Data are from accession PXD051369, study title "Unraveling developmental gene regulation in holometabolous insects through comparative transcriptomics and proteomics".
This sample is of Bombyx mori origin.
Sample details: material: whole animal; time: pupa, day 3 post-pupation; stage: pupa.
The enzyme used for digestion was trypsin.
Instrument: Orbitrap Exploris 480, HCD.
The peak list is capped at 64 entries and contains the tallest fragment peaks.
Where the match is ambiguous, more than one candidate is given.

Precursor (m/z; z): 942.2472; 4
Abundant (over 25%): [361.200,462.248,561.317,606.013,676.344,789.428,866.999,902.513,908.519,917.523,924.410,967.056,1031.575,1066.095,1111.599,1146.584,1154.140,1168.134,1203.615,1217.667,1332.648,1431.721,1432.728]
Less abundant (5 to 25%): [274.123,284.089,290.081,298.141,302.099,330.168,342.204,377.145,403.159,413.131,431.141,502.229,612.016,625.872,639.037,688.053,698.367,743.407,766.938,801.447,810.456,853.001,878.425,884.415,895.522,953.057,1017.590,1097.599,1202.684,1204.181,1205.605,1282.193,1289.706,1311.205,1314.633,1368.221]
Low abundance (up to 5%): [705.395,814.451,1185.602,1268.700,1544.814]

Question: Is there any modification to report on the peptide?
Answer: Yes, the peptide bears carbamidomethylation on C20.

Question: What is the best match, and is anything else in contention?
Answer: ITLRPANQTVRPGQSLTVEC(cam)LVEGDEILDVTWR
Confidence: almost certain

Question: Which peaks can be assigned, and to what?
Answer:
mz,ion
274.123,int. C(cam)L
284.089,int. EGD-H2O
290.081,int. EC(cam)
302.099,int. EGD
330.168,int. TVE
342.204,int. LVE
361.200,y2
431.141,int. EGDE
462.248,y3
502.229,int. DVTW
561.317,y4
612.016,b17 3+
625.872,b11 2+
676.344,y5
688.053,b19 3+
766.938,b14 2+
789.428,y6
801.447,b15-H2O 2+
810.456,b15 2+
866.999,b16 2+
902.513,y7
908.519,b17-H2O 2+
917.523,b17 2+
967.056,b18 2+
1031.575,b19 2+
1111.599,b20 2+
1146.584,y9
1168.134,b21 2+
1185.602,y10-H2O
1203.615,y10
1217.667,b22 2+
1282.193,b23 2+
1314.633,y11-H2O
1332.648,y11
1368.221,b25 2+
1431.721,y12
1432.728,b26 2+
1544.814,y13